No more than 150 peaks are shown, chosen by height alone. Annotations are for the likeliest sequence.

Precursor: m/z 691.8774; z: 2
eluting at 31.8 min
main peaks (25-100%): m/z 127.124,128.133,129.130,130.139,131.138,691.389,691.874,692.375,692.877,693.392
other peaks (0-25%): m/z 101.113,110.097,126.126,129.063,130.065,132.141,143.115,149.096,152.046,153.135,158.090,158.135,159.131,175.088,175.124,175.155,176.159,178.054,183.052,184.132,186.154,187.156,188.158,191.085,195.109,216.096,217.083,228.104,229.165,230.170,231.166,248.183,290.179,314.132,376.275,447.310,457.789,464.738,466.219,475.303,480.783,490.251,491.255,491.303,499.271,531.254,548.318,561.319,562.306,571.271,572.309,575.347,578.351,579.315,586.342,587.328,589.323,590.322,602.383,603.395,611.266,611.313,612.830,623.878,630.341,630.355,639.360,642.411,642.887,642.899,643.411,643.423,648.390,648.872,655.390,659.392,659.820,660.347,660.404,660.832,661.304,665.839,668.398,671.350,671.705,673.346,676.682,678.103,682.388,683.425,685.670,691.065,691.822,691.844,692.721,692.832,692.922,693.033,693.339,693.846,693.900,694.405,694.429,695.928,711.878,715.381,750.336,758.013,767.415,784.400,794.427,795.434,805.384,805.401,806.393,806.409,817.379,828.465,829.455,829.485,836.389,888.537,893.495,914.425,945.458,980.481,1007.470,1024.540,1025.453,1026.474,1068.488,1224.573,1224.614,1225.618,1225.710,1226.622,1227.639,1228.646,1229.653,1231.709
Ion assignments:
376.275: y1
447.310: y2
578.351: y3
794.427: y5
893.495: y6
1024.540: y7
490.251: b2
589.323: b3
805.401: b5
1007.470: b7
561.319: a3
691.874: p 2+
230.170: tag ion
126.126: tag reporter
127.124: tag reporter
128.133: tag reporter
129.130: tag reporter
130.139: tag reporter
131.138: tag reporter
132.141: tag reporter M+1
491.255: b2 M+1
590.322: b3 M+1
692.375: p 2+ M+1
692.877: p 2+ M+2
795.434: y5 M+1
806.409: b5 M+1
First choice: [TMT6plex]-EMVTDMAK[TMT6plex] (confident)
PTMs: a TMT 6/10/11-plex tag on the N-terminus and a TMT 6/10/11-plex tag on K8; Elemental formula: C53[13C]8H105N11[15N]2O18S2; Intensity explained: 71%; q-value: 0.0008; Precursor neutral mass: 1381.740 Da

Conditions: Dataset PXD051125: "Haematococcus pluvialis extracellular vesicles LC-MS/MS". Sample details: organism: Haematococcus pluvialis; material: extracellular vesicles from culture medium; treatment: high light (350 µmol/m2/s) and sodium acetate (45 mM) stress; extract: exosome protein extraction kit, tryptic peptides; method: TMT labelling, HPLC fractionation, LC-MS/MS. Proteolysis was carried out with trypsin.